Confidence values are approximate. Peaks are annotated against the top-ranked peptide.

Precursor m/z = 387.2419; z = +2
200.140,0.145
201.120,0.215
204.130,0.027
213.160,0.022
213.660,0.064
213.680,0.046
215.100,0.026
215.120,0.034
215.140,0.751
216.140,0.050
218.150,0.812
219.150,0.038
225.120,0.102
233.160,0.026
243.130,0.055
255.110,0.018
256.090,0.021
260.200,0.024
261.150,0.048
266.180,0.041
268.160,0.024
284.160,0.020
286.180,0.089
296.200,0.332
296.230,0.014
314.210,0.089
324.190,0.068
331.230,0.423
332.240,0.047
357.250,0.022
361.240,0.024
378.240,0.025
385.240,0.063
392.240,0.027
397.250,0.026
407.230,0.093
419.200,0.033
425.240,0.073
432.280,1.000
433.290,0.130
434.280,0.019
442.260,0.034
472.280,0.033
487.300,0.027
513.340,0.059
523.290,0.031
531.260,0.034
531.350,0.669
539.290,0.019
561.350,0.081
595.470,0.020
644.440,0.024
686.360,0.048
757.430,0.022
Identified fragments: y4 = 432.280; y2 = 218.150; a2 = 215.140; y5 = 531.350; y3 = 331.230; y2-NH3 = 201.120; y2-H2O = 200.140; b2-H2O = 225.120; a3 = 314.210; b4-H2O = 425.240; b3-H2O = 324.190; y5-H2O = 513.340; b2 = 243.130; y5++ = 266.180; parent-H2O++ = 378.240; y6 = 644.440; int. IV = 213.160
Match: EIVTLAK
Probability: 0.99
Modified residues: none | Elemental formula: C35H64N8O11 | Matched intensity: 73% | Backbone bonds with an ion: 5 of 6 | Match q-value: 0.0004 | Protein's organism: Rattus norvegicus | Observed mass: 772.469 Da | Cleavage: one end was not made by the enzyme

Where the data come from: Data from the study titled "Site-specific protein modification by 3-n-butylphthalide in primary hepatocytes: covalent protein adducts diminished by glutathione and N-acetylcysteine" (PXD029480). Organism(s): Rattus norvegicus. Primary rat hepatocyte proteins digested and analysed by LC-MS/MS on a Q Exactive HF-X to identify 3-OH-NBP-modified Cys, Lys and Ser sites. Proteolytic enzyme: trypsin. Instrument for these spectra: Q Exactive HF-X.